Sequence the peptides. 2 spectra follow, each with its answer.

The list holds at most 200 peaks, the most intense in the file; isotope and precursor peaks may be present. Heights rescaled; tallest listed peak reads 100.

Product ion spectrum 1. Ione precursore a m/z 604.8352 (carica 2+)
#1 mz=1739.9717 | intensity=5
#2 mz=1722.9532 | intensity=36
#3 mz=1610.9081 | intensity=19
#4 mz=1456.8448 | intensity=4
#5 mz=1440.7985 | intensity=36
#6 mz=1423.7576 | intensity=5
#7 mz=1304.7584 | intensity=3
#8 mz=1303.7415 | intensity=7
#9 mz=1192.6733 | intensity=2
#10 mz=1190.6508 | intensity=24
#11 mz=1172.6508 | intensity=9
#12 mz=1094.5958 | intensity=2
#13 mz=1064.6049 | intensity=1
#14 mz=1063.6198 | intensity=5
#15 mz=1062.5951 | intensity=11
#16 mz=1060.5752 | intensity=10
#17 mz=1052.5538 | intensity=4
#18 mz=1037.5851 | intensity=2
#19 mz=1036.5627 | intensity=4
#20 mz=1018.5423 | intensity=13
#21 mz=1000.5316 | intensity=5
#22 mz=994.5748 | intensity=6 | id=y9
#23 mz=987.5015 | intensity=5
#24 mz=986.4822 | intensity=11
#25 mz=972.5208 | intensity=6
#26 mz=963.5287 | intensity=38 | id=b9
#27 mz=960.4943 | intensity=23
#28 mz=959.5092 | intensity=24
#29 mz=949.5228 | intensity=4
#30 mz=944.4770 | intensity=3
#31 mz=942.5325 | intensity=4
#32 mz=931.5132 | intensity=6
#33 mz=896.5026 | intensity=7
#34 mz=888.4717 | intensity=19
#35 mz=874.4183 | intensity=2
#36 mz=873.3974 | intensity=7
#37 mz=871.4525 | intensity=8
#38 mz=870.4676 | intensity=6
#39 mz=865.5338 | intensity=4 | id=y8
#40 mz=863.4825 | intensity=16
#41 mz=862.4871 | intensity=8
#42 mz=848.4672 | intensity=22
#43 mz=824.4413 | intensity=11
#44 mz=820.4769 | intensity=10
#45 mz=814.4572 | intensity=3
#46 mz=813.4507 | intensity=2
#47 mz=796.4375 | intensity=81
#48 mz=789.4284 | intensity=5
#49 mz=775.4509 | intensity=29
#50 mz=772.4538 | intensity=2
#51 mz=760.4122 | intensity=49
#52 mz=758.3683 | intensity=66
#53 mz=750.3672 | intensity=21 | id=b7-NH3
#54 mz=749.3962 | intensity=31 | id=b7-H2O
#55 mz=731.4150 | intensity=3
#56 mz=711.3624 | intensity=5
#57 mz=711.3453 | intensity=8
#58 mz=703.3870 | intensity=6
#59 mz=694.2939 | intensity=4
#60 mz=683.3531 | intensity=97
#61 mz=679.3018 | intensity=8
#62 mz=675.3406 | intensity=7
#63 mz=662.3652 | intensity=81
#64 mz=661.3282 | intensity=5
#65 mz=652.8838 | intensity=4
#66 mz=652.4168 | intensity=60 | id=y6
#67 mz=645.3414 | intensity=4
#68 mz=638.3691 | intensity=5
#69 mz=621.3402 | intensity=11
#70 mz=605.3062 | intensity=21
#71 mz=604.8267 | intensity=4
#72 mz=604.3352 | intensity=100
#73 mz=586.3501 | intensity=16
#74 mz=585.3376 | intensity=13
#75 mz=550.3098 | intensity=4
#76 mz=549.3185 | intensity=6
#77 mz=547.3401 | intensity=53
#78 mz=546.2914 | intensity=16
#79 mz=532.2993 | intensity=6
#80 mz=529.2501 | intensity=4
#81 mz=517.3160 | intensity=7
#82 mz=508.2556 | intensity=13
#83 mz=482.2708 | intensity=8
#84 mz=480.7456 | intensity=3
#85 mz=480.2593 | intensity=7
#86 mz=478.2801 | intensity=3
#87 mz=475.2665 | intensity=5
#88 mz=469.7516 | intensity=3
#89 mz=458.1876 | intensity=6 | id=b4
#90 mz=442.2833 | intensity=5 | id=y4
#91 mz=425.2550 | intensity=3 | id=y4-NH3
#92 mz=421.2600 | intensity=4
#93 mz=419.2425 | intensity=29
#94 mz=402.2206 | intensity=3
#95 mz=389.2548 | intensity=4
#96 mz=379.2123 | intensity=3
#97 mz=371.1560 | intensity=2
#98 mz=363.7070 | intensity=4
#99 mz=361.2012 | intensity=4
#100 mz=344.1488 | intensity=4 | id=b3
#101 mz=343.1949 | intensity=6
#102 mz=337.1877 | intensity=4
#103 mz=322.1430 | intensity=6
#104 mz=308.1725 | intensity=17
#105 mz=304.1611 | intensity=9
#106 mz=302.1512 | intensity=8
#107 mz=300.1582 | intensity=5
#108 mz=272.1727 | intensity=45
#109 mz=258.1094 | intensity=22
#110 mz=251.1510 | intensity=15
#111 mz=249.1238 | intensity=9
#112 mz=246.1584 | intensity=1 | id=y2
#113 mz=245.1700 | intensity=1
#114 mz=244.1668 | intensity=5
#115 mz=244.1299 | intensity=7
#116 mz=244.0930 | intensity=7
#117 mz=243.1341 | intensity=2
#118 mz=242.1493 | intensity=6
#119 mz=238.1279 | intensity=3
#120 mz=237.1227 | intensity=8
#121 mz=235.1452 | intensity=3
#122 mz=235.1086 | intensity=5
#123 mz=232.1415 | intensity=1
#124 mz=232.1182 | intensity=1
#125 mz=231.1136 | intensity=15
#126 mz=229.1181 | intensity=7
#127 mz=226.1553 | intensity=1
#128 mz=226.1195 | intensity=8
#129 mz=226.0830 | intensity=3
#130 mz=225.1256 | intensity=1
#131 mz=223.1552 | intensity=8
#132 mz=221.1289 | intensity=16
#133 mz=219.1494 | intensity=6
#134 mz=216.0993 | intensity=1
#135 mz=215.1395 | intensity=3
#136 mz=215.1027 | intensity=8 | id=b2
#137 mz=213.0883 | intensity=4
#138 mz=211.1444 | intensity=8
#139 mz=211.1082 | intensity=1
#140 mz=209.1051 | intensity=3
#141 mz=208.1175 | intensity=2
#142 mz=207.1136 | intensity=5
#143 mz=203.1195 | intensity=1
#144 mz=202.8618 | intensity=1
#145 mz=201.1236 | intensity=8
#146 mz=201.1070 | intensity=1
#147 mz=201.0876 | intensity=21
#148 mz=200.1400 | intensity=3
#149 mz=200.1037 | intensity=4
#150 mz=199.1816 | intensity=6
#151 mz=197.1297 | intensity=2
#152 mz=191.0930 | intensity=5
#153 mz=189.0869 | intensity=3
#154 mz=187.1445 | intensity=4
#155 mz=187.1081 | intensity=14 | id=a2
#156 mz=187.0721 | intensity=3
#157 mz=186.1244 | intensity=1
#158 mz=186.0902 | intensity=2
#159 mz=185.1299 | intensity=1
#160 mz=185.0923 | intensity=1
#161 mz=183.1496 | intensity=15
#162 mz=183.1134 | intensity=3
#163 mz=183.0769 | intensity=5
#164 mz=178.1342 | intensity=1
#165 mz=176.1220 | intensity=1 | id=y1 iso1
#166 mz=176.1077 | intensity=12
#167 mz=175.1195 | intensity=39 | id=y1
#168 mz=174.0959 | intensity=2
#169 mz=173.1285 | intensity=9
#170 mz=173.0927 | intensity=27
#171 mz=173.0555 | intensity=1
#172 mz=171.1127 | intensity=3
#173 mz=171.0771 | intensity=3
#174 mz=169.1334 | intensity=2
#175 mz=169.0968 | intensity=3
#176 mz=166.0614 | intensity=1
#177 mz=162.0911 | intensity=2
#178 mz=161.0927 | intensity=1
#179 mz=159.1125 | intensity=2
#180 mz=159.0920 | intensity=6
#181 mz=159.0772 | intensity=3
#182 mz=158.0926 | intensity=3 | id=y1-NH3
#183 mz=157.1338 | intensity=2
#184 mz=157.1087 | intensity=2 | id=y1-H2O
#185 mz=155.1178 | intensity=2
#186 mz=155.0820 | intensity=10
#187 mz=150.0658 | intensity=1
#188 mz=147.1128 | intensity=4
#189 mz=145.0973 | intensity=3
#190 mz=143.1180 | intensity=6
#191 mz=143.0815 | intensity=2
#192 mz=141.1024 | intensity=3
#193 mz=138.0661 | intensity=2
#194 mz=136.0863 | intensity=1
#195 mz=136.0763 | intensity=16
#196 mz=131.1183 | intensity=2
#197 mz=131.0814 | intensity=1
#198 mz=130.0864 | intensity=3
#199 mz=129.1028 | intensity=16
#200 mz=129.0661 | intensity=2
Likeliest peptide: DVENVPLPVAR [90%]
Modifications: none; Backbone bonds with an ion: 7 of 10; From protein: D-glycero-alpha-D-manno-heptose 1-phosphate guanylyltransferase (hddC2, A0ABY3ZGF4); Taxon: Streptomyces rimosus; Observed mass: 1207.656 Da; Order taken from the database: D1-V2, P6-L7, P8-V9

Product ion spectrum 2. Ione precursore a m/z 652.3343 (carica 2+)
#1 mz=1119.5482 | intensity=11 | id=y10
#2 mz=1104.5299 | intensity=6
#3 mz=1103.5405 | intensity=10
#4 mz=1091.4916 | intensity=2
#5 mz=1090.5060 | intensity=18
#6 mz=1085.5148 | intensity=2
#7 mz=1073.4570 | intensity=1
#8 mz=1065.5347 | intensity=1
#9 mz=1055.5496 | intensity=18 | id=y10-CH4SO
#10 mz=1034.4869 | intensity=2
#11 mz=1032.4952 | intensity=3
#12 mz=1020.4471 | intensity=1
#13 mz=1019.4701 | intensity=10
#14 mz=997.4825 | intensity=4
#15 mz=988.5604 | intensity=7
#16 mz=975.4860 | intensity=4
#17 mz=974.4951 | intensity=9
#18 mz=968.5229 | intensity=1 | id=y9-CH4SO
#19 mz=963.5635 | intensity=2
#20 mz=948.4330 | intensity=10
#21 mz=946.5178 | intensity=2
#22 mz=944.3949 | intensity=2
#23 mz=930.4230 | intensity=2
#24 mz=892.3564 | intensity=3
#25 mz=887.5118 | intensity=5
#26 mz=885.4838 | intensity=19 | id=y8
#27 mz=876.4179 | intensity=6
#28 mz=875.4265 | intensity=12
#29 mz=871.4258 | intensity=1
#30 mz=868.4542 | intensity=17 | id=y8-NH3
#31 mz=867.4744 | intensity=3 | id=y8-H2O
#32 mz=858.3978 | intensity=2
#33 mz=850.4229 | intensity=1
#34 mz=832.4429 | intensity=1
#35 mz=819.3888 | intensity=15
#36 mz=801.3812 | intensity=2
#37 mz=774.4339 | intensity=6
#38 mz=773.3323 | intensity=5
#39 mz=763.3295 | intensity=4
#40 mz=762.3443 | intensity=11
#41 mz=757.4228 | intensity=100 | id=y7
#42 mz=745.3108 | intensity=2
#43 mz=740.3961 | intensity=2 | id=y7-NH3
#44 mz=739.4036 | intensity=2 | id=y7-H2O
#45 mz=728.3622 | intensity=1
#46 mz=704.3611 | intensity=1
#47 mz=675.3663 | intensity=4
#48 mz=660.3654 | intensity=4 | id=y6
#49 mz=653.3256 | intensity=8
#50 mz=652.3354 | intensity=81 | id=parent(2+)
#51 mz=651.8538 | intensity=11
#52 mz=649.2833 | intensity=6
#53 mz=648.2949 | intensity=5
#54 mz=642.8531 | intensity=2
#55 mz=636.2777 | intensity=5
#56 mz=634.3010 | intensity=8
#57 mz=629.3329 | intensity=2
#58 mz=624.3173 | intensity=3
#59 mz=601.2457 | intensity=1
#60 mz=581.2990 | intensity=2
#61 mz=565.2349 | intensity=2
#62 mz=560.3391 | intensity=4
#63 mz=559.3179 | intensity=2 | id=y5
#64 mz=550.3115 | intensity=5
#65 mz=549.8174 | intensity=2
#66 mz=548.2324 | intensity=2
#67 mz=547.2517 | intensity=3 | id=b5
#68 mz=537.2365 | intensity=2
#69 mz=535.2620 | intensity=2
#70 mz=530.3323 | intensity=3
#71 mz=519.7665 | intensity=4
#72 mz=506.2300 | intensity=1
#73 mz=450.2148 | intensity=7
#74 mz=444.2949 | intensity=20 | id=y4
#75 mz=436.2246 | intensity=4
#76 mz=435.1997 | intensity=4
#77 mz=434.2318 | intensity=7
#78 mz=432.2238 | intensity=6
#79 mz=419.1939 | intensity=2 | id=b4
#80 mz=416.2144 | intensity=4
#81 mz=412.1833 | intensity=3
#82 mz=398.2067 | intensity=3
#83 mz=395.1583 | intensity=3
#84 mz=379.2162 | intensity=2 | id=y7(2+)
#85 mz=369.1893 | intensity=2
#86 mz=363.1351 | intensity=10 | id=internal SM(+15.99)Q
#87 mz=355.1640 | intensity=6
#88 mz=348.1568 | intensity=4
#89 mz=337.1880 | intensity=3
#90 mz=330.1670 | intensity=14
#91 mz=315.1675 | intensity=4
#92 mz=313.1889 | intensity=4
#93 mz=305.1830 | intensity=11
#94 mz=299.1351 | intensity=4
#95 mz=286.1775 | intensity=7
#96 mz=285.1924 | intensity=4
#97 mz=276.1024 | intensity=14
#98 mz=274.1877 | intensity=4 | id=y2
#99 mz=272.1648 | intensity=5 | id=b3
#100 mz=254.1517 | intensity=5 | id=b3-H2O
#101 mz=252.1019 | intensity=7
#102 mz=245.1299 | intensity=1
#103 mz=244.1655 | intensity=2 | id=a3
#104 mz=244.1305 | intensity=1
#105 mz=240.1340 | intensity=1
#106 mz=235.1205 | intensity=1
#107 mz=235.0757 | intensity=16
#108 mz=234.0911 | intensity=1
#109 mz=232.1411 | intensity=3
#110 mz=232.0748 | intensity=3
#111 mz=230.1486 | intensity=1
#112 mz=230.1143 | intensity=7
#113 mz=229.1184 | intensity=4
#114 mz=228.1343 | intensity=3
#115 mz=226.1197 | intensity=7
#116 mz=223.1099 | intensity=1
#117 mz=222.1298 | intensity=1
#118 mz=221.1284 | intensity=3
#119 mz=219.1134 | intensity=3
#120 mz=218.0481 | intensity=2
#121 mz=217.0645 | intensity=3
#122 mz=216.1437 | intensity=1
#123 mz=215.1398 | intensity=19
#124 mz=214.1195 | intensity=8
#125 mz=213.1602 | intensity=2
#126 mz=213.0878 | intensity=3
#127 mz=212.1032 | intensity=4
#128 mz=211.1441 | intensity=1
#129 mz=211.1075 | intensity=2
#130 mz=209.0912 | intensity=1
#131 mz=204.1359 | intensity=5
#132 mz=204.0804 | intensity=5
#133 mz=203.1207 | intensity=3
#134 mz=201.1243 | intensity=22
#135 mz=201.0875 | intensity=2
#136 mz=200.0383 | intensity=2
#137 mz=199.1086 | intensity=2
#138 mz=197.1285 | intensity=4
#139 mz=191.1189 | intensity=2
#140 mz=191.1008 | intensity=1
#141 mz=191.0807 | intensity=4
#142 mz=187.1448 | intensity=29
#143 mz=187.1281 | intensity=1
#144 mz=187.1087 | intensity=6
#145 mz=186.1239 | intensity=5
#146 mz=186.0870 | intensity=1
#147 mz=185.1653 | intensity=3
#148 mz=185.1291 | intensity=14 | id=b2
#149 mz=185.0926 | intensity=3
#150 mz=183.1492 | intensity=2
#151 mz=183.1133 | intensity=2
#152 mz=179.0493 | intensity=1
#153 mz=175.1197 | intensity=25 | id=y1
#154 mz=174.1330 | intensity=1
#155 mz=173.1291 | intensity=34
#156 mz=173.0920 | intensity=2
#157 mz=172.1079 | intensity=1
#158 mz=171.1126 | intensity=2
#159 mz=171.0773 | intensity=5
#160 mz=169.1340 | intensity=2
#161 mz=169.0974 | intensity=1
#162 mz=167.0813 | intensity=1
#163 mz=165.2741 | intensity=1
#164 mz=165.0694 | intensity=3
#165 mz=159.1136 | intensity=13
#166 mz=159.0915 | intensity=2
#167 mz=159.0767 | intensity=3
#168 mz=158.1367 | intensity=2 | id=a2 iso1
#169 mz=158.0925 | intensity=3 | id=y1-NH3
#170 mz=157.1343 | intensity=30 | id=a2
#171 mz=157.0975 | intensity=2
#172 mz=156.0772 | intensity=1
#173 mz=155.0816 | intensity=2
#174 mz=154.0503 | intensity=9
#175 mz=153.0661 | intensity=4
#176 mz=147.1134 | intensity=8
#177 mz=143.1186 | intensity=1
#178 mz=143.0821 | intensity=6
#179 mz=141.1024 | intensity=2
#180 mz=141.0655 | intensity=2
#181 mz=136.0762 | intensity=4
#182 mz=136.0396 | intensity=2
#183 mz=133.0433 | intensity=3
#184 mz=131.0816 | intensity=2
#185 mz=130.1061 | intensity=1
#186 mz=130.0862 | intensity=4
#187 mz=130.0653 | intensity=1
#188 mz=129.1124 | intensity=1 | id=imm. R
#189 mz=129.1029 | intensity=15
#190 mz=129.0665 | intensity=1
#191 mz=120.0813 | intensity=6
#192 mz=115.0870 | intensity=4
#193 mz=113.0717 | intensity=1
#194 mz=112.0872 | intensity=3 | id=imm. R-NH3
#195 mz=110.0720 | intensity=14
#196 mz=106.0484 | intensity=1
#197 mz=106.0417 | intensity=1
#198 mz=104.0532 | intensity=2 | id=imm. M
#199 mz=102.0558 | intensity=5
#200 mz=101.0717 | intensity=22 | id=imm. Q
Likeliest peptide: AISM(+15.99)QPTDGLVR [99%]
Modifications: oxidation on M4; Backbone bonds with an ion: 9 of 11; From protein: ATP synthase subunit beta (atpD, A0ABY3YZ45); Taxon: Streptomyces rimosus; Observed mass: 1302.654 Da; Order taken from the database: A1-I2, G9-L10

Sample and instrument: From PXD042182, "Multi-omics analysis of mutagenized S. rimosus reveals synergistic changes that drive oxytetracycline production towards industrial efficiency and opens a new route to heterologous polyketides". Species sampled: Streptomyces rimosus subsp. rimosus. Proteolysis was carried out with trypsin. The instrument was Q Exactive HF. Fragments with a clear isotope pattern were recalculated as singly charged ions.